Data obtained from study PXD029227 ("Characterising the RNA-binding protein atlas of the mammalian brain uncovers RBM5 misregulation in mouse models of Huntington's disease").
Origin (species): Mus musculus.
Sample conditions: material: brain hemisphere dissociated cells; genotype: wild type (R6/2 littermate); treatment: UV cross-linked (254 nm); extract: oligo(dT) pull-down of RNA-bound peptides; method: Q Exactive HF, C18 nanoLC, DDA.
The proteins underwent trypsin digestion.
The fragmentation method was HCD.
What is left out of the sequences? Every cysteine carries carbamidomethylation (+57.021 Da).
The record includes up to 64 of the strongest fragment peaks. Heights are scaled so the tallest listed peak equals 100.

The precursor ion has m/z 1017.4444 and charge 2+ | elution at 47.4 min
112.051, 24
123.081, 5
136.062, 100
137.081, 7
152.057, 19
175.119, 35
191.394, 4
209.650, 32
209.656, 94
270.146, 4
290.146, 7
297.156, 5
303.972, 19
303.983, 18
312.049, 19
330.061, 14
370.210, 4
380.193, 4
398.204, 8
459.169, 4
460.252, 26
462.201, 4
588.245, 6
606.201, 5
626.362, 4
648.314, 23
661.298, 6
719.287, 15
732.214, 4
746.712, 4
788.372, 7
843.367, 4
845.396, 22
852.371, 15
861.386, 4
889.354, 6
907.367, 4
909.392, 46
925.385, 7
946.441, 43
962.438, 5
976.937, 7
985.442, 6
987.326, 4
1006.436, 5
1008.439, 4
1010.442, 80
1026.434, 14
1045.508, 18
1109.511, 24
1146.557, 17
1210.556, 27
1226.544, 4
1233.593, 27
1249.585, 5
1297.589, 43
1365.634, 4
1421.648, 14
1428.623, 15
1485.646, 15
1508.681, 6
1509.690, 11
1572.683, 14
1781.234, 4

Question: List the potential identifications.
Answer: LGGSM[Oxidation]SGMSTVTGGM[Oxidation]GMGLDR (prob. 98%)

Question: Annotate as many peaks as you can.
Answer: [(175.119, "y1+"), (290.146, "y2+"), (297.156, "b4-H2O+"), (398.204, "b5-CH4SO+"), (460.252, "y4+"), (462.201, "b5+"), (588.245, "b7-H2O+"), (648.314, "y6+"), (719.287, "b8-H2O+"), (788.372, "y8-CH4SO+"), (845.396, "y9-CH4SO+"), (852.371, "y8+"), (907.367, "b10-H2O+"), (909.392, "y9+"), (925.385, "b10+"), (946.441, "y10-CH4SO+"), (985.442, "prec-CH4SO++"), (1006.436, "b11-H2O+"), (1008.439, "prec-H2O++"), (1010.442, "y10+"), (1045.508, "y11-CH4SO+"), (1109.511, "y11+"), (1146.557, "y12-CH4SO+"), (1210.556, "y12+"), (1233.593, "y13-CH4SO+"), (1297.589, "y13+"), (1421.648, "y15-CH4SO+"), (1428.623, "y14+"), (1485.646, "y15+"), (1508.681, "y16-CH4SO+"), (1572.683, "y16+")]

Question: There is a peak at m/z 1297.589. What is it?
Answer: At m/z 1297.589: y13+, corresponding to the last 13 residues (STVTGGMGMGLDR), charge 1+.